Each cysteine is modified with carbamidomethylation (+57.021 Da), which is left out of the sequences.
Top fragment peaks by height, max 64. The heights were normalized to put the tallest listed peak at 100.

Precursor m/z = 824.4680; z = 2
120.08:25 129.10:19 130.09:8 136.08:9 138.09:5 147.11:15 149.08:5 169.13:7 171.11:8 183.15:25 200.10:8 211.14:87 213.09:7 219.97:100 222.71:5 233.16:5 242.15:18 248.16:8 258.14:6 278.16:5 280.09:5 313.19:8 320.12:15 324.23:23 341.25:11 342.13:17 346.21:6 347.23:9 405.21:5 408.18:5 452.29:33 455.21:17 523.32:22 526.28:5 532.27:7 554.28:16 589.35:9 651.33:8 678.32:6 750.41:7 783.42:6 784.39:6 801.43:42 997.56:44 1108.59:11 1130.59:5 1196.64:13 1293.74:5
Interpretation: [Delta:H(2)C(2)]-LALQAQPVPDELVTK
P(correct): 0.90
Alternative assignments: n/a
Modified residues: an acetaldehyde adduct on the N-terminus | Monoisotopic mass: 1646.9243 Da | Precursor mass error: -1.7 ppm | Backbone bonds with an ion: 10 of 14 | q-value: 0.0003 | Observed mass: 1646.921 Da | Residues whose order the peaks leave open: L1-A2, P7-V8, P9-D10, E11-L12
Labelled peaks:
120.08 25 unknown
129.10 19 y1-H2O
130.09 8 y1-NH3
136.08 9 unknown
138.09 5 unknown
147.11 15 y1
149.08 5 unknown
169.13 7 unknown
171.11 8 unknown
183.15 25 a2
200.10 8 internal-QA
211.14 87 b2
213.09 7 internal-PD
219.97 100 unknown
222.71 5 unknown
233.16 5 unknown
242.15 18 internal-LQ
248.16 8 y2
258.14 6 unknown
278.16 5 unknown
280.09 5 unknown
313.19 8 internal-ALQ
320.12 15 unknown
324.23 23 b3
341.25 11 unknown
342.13 17 internal-PDE
346.21 6 unknown
347.23 9 y3
405.21 5 unknown
408.18 5 unknown
452.29 33 b4
455.21 17 internal-PDEL
523.32 22 b5
526.28 5 unknown
532.27 7 unknown
554.28 16 internal-PDELV
589.35 9 y5
651.33 8 unknown
678.32 6 unknown
750.41 7 unknown
783.42 6 y7-H2O
784.39 6 unknown
801.43 42 y7
997.56 44 y9
1108.59 11 y10-NH3
1130.59 5 unknown
1196.64 13 y11
1293.74 5 unknown

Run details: Digestion: trypsin. The mass spectrometer used was Q Exactive HF, with HCD as the fragmentation method.